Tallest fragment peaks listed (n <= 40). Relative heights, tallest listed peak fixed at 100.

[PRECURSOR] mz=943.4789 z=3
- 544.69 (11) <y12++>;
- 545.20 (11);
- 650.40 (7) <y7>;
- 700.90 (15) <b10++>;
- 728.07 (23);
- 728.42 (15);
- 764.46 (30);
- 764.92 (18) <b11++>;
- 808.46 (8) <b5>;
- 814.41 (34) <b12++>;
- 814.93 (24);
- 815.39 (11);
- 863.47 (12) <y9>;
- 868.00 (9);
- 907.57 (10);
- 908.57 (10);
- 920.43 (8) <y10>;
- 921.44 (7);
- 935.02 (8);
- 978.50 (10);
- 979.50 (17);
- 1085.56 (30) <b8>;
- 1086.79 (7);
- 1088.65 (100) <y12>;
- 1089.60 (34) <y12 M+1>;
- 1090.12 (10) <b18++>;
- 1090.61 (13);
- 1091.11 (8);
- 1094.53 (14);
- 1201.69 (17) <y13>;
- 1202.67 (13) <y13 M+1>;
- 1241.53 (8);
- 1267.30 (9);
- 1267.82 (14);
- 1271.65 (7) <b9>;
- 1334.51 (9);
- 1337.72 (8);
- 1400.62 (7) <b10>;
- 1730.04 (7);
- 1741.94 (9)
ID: (tmtpro)-LDSTSGGYWEQVIPAGGRPPAATGH - highly likely
Formula: C119[13C]7H191N33[15N]2O39
Precursor error: -2.3 ppm
Intensity explained: 53%
Peptide ends: one end was not made by the enzyme

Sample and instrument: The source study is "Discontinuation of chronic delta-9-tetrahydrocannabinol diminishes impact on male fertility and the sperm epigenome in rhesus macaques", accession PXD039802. The sample analysed here came from Macaca mulatta. Conditions of this sample: run type: fraction series; material: seminal fluid; mixed conditions: pre-THC, moderate THC, heavy THC and post-discontinuation samples plus pooled reference. enzyme=trypsin. The instrument in this experiment was Orbitrap Fusion. The fragment scans are low resolution (about ±0.5 m/z).